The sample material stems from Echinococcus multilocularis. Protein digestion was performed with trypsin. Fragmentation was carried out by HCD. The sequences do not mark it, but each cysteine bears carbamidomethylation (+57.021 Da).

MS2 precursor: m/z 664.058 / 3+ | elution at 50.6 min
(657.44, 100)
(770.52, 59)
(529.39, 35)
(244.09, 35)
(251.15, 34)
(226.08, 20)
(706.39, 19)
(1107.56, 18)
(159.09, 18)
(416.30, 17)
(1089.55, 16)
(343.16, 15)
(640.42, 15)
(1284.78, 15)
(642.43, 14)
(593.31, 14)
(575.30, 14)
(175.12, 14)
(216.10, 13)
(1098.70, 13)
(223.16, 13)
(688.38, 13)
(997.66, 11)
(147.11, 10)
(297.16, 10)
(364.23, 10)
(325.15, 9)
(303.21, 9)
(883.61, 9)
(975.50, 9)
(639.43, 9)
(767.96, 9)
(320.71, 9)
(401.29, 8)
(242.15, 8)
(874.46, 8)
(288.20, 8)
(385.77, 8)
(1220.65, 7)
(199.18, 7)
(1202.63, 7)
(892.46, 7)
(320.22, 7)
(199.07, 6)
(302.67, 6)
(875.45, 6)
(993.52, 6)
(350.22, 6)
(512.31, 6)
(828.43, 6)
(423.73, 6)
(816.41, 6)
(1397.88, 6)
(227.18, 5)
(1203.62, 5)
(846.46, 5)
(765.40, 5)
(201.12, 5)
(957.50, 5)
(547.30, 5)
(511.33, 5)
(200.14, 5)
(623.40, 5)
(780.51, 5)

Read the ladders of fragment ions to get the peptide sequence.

In neutral form, the 3+ precursor at m/z 664.058 has a mass of 1989.152 Da.

With water plus a proton (19.018) as the starting point, the y ladder from the C-terminus reads:
y1 147.11: +128.09 = K
y2 303.21: +156.10 = R
y3 416.30: +113.09 = L/I
y4 529.39: +113.09 = L/I
y5 657.44: +128.05 = Q
y6 770.52: +113.08 = L/I
y7 883.61: +113.09 = L/I
y8 997.66: +114.05 = N
y9 1098.70: +101.04 = T
y10 1284.78: +186.08 = W
Delta mass, final y ion to intact peptide (MH+): 705.38 = a gap, not read here

Here is the b series, read from the N-terminus and starting from a proton (1.007):
b2 244.09: +243.08 = possibly D + Q, or E + N, or G + W
b3 343.16: +99.07 = V
b5 593.31: +250.15 = possibly H + L/I
b6 706.39: +113.08 = L/I
b7 892.46: +186.07 = W
b8 993.52: +101.06 = T
b9 1107.56: +114.04 = N
b10 1220.65: +113.09 = L/I

These steps get as far as [243.08 Da]V[250.15 Da]LWTNLLQLLRK, leaving the gaps open. Each L may be isoleucine.

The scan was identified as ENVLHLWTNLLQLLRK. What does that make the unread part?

EN accounts for the 243.08 gap (calc. 243.086).
LH accounts for the 250.15 gap (calc. 250.143).
Total: 1989.152 Da calculated, 1989.152 Da from the precursor.

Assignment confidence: very strong, 99%
Matched peaks: y1 = 147.11, immonium W = 159.09, int(LL-CO) = 199.18, y3-NH3(2+) = 200.14, a2 = 216.10, int(LH-CO) = 223.16, b2-H2O = 226.08, int(LL) = 227.18, int(LQ) = 242.15, b2 = 244.09, int(LH) = 251.15, b5(2+) = 297.16, y2 = 303.21, y5-NH3(2+) = 320.71, b3-H2O = 325.15, b3 = 343.16, int(VLH) = 350.22, int(LHL) = 364.23, y6(2+) = 385.77, y3 = 416.30, int(QLLR) = 511.33, y4 = 529.39, b5-H2O = 575.30, b5 = 593.31, y5-NH3 = 640.42, y5 = 657.44, b6-H2O = 688.38, b6 = 706.39, y12(2+) = 767.96, y6 = 770.52, b7-H2O = 874.46, y7 = 883.61, b7 = 892.46, b8-H2O = 975.50, b8 = 993.52, y8 = 997.66, b9-H2O = 1089.55, y9 = 1098.70, b9 = 1107.56, b10-H2O = 1202.63, b10-NH3 = 1203.62, b10 = 1220.65, y10 = 1284.78